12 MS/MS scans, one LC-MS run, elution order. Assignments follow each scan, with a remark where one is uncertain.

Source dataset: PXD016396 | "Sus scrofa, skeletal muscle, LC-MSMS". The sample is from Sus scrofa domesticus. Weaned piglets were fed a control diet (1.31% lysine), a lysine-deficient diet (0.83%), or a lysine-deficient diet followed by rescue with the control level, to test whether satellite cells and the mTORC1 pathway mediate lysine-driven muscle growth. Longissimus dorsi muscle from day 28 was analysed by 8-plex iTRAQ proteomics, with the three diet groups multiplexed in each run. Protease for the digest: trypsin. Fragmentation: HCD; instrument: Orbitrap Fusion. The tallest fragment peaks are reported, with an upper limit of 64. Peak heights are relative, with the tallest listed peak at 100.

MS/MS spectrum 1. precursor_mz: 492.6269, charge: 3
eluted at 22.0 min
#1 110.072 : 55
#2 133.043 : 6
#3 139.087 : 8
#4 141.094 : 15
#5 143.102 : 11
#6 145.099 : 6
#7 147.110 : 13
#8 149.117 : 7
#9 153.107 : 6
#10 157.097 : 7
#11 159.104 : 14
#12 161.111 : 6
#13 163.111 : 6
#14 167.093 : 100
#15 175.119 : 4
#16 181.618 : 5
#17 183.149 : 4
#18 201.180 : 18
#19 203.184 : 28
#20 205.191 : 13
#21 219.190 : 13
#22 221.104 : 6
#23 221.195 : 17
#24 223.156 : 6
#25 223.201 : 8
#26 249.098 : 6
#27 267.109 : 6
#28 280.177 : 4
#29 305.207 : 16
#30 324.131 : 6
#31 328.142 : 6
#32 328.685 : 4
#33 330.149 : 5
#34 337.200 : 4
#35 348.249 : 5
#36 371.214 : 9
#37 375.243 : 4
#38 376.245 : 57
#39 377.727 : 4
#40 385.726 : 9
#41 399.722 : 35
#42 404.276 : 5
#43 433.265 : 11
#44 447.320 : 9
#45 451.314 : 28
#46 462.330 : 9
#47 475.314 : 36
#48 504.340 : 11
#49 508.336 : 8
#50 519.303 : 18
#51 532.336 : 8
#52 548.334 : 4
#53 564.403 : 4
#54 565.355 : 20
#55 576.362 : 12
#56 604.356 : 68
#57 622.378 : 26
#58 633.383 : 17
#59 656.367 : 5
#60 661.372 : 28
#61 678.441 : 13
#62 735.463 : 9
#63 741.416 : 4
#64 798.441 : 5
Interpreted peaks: [(110.072, "imm(H)"), (371.214, "b4++"), (399.722, "b5++"), (451.314, "y1+"), (548.334, "y2-NH3+"), (565.355, "y2+"), (678.441, "y3+"), (735.463, "y4+"), (741.416, "b4+"), (798.441, "b5+")]
Candidates, best first:
- [iTRAQ8plex]-HGLEGLNK[iTRAQ8plex]: 0.45
Neutral mass: 1474.859 Da

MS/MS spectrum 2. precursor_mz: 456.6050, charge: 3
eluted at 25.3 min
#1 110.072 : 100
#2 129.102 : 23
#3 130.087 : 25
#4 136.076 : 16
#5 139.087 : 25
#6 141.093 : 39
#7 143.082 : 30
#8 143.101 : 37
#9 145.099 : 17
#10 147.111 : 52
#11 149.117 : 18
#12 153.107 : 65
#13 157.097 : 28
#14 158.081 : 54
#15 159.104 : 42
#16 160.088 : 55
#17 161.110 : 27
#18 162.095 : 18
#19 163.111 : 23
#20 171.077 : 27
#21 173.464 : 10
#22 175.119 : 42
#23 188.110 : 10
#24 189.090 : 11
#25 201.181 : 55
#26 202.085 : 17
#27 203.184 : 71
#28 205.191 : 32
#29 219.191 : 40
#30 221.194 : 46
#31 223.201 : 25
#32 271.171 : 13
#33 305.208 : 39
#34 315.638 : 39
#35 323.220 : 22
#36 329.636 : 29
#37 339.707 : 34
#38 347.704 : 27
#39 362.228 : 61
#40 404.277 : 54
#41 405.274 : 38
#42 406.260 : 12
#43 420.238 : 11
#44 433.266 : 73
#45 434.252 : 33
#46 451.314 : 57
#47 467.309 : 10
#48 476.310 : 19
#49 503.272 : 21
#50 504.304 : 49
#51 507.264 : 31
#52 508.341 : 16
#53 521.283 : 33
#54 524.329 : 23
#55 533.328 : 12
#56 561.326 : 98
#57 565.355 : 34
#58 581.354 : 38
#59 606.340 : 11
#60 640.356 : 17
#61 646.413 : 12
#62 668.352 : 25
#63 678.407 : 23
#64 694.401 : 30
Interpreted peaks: [(347.704, "y4++"), (405.274, "a2+"), (433.266, "b2+"), (451.314, "y1+"), (476.310, "a3+"), (504.304, "b3+"), (508.341, "y2+"), (606.340, "y3-NH3+"), (694.401, "y4+")]
Candidates, best first:
- [iTRAQ8plex]-AGALGADGK[iTRAQ8plex]: 0.50
Neutral mass: 1366.793 Da

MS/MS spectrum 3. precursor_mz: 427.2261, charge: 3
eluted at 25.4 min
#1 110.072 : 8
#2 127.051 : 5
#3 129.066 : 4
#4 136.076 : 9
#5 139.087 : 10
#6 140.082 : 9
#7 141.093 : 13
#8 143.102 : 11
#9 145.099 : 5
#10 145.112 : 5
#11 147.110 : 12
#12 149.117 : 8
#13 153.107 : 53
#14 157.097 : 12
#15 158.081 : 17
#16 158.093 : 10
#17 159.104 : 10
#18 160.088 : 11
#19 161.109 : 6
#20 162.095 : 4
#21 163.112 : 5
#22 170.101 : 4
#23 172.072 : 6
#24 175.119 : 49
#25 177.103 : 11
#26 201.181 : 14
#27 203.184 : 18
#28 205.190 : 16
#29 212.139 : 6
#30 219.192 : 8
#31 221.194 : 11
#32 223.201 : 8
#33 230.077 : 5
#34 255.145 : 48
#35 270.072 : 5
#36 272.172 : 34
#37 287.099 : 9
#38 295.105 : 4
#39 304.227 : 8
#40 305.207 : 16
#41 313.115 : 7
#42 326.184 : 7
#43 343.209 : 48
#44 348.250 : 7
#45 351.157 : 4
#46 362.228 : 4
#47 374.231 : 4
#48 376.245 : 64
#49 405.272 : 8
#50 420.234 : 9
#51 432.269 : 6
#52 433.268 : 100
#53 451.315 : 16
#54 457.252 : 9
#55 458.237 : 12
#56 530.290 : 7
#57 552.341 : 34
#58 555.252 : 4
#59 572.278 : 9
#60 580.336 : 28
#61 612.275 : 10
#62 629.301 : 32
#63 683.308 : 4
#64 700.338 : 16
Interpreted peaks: none
Candidates, best first: no reliable match
Neutral mass: 1278.656 Da

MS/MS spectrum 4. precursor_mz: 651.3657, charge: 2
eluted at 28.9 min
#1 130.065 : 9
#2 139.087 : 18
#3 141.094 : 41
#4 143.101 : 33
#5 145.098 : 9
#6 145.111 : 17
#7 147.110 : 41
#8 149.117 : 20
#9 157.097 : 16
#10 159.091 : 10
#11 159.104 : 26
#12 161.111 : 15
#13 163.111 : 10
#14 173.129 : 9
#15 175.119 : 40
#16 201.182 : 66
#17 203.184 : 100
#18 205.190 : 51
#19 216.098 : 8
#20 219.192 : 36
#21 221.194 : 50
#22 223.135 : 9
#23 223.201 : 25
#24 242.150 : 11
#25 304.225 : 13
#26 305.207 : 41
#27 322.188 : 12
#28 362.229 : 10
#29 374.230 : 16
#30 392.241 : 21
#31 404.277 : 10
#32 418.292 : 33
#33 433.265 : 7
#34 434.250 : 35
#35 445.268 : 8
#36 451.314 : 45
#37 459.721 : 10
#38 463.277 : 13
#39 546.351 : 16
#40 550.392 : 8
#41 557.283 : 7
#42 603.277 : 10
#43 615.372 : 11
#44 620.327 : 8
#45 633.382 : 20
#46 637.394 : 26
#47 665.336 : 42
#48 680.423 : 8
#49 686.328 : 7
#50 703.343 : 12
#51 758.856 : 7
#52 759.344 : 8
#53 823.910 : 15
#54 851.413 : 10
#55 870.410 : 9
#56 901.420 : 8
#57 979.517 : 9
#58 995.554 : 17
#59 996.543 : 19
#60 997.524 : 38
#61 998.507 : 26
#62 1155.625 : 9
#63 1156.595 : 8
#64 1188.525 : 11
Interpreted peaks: none
Candidates, best first: no confident match
Neutral mass: 1300.717 Da

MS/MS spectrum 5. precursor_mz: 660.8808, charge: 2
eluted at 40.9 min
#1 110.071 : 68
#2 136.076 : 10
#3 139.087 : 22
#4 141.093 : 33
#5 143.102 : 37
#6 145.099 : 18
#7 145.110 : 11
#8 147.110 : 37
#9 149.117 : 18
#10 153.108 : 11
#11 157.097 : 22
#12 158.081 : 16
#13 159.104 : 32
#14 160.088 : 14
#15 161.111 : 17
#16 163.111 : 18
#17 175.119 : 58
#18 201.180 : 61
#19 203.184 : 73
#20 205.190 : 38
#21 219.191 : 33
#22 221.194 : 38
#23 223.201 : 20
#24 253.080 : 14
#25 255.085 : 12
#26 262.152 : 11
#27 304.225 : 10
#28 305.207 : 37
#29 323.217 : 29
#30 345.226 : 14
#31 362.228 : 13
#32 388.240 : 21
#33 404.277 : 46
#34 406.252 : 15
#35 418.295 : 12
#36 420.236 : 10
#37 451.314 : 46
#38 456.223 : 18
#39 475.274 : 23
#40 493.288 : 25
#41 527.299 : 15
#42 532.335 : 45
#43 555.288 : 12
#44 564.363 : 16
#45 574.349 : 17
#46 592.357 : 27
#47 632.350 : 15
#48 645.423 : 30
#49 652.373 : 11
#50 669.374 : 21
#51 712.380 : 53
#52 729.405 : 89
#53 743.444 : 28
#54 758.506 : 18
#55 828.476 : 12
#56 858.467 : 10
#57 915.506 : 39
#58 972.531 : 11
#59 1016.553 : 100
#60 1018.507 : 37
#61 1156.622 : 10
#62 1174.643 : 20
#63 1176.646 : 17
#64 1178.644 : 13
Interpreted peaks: [(175.119, "y1+"), (406.252, "b1+"), (456.223, "int. PPFN"), (475.274, "b2-H2O+"), (493.288, "b2+"), (555.288, "int. PPFNV"), (564.363, "a3+"), (574.349, "b3-H2O+"), (592.357, "b3+"), (632.350, "y5+"), (652.373, "parent-NH3++"), (712.380, "y6-NH3+"), (729.405, "y6+"), (828.476, "y7+"), (915.506, "y8+")]
Candidates, best first:
- [iTRAQ8plex]-TSVPPFNVR: 0.75
Neutral mass: 1319.747 Da

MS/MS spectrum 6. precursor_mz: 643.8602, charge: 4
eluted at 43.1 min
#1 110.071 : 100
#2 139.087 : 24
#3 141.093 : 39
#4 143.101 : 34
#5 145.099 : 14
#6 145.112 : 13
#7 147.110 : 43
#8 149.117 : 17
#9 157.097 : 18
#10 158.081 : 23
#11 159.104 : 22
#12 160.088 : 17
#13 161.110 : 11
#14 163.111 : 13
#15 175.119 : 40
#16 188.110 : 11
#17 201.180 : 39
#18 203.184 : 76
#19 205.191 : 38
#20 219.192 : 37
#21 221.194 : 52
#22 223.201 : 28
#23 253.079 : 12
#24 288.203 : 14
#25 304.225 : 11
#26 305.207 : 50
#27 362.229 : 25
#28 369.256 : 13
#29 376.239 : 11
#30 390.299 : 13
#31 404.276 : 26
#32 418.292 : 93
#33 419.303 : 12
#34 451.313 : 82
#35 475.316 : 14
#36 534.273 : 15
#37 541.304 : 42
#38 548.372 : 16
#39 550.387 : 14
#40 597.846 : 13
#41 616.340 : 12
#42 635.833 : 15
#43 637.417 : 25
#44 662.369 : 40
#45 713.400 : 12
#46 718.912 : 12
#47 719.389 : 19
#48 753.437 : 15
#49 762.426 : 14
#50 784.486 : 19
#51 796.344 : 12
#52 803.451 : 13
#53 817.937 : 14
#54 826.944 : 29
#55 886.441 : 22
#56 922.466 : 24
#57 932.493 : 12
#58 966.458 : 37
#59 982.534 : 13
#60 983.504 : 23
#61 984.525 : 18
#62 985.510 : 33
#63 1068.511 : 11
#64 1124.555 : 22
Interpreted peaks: none
Candidates, best first: unassigned
Neutral mass: 2571.412 Da

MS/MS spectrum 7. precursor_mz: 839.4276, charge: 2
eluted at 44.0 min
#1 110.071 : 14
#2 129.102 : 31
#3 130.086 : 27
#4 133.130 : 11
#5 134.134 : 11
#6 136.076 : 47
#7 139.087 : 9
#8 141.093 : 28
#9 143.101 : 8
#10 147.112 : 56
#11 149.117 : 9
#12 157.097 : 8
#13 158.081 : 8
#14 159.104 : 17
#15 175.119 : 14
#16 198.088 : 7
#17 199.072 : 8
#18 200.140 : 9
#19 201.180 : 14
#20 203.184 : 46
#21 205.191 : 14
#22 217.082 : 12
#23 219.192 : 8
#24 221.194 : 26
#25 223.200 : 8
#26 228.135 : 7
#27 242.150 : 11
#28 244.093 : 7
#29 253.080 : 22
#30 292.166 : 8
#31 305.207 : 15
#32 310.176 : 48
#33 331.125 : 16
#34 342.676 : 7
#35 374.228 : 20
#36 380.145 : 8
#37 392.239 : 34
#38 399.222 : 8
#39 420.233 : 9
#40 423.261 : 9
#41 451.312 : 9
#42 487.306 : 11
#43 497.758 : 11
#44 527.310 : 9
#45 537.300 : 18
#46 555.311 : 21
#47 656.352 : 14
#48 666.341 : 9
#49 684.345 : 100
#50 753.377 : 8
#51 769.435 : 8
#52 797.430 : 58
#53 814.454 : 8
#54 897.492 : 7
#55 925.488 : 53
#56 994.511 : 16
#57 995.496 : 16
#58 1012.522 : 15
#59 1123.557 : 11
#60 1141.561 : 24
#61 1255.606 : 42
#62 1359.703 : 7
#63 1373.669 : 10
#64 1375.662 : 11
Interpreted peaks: none
Candidates, best first: no reliable match
Neutral mass: 1676.841 Da

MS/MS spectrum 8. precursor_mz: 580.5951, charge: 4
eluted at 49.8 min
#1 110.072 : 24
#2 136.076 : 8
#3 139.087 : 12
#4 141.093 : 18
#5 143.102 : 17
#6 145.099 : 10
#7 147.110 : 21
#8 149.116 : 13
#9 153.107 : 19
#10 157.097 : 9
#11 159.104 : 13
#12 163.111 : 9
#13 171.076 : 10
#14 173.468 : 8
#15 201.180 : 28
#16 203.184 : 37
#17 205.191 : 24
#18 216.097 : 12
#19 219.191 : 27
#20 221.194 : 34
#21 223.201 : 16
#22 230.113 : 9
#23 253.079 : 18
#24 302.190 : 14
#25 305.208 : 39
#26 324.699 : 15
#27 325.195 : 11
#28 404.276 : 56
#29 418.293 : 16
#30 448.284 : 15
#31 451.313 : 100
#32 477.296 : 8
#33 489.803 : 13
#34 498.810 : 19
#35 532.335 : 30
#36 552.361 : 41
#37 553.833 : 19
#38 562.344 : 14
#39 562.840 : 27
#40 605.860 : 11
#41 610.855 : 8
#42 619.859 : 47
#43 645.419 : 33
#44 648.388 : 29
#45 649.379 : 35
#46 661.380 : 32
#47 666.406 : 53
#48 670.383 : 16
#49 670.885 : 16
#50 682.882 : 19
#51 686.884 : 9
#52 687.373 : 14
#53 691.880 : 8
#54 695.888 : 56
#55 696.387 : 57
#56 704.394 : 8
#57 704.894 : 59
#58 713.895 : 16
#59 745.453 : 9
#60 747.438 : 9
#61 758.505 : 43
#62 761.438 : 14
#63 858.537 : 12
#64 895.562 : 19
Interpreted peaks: none
Candidates, best first: no peptide assigned
Neutral mass: 2318.351 Da

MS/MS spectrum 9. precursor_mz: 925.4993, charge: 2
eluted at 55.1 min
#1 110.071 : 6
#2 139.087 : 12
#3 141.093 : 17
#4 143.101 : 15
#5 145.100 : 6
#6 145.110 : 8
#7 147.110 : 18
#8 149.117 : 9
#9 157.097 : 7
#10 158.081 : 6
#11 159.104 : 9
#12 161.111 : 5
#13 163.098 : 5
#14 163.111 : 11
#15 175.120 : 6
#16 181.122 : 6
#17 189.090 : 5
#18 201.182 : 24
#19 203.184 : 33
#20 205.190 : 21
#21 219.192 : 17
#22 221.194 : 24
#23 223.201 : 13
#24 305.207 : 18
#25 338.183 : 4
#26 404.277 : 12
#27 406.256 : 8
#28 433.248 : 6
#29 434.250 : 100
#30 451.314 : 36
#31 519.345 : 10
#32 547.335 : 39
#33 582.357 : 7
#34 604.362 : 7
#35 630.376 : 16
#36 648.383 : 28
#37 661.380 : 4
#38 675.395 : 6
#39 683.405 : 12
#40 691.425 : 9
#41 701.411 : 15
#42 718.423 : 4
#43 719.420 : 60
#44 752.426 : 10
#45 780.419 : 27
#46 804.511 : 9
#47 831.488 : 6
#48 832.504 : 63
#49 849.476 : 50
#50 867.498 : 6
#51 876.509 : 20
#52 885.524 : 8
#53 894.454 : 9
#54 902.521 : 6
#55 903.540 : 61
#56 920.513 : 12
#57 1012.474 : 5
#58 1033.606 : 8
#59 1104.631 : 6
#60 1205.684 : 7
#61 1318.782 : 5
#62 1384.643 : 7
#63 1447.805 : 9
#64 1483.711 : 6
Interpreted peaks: none
Candidates, best first: no confident match
Neutral mass: 1848.984 Da

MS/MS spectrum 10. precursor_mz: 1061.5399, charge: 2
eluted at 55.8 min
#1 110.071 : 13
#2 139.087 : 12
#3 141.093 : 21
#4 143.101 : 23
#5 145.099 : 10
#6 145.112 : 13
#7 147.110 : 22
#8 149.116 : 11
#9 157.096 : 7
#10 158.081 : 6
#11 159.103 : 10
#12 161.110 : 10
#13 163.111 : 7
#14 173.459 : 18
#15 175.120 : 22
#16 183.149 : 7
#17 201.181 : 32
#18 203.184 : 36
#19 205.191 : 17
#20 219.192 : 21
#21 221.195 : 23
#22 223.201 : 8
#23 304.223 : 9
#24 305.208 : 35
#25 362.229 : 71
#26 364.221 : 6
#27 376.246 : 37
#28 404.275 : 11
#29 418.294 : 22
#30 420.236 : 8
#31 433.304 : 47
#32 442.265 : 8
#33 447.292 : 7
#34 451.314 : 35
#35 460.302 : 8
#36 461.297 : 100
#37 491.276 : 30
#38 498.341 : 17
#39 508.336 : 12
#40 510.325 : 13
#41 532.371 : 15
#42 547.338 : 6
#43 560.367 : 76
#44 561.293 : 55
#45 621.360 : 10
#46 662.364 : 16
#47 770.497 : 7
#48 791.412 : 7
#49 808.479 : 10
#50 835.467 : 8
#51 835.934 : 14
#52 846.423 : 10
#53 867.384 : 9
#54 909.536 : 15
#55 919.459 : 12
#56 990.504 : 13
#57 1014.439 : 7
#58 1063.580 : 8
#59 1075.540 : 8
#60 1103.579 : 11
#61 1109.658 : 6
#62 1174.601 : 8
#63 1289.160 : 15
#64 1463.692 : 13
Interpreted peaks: none
Candidates, best first: no confident match
Neutral mass: 2121.065 Da

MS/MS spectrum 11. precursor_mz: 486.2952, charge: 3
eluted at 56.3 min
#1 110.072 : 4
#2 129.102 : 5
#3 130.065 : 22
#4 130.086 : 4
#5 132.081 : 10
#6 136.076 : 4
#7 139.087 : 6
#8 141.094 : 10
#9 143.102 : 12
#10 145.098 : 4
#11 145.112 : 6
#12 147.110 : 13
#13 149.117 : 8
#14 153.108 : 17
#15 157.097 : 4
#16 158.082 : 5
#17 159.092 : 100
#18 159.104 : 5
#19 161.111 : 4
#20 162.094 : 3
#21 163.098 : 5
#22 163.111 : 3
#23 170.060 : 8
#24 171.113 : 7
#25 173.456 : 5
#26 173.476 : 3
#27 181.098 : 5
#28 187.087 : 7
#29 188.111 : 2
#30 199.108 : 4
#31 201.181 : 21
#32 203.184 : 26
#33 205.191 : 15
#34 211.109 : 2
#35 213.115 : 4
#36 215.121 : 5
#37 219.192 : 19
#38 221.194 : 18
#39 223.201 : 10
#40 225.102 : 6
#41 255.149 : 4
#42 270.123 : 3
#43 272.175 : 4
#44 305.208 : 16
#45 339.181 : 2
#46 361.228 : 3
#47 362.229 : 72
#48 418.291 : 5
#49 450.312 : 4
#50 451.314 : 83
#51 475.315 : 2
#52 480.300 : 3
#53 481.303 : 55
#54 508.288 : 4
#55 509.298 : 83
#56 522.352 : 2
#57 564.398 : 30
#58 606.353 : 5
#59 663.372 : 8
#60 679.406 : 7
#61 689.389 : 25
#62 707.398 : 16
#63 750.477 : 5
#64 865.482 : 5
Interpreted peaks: [(159.092, "imm(W)"), (305.208, "intact tag"), (362.229, "b1+"), (451.314, "y1+"), (481.303, "a2+"), (509.298, "b2+"), (564.398, "y2+"), (606.353, "b3+"), (679.406, "a4+"), (689.389, "b4-H2O+"), (707.398, "b4+"), (750.477, "y3+")]
Candidates, best first:
- [iTRAQ8plex]-GFPTWLK[iTRAQ8plex]: 0.85
Modifications: an iTRAQ 8-plex tag on the N-terminus and an iTRAQ 8-plex tag on K7; Backbone bonds with an ion: 6 of 6; Neutral mass: 1455.864 Da

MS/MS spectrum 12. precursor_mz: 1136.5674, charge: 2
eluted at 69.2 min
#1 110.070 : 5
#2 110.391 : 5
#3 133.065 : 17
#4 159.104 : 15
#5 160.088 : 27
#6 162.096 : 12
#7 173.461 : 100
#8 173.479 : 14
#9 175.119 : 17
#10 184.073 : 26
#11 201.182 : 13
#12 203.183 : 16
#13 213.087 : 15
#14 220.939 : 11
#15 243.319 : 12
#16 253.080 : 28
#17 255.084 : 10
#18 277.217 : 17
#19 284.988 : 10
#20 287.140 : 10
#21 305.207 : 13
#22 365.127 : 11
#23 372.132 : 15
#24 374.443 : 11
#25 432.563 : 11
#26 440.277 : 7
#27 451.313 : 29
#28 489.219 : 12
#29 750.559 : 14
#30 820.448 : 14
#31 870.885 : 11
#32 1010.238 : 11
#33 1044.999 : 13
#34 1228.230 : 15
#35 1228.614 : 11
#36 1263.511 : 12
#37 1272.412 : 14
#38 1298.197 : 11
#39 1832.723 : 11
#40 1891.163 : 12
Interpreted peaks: none
Candidates, best first: unassigned
Neutral mass: 2271.120 Da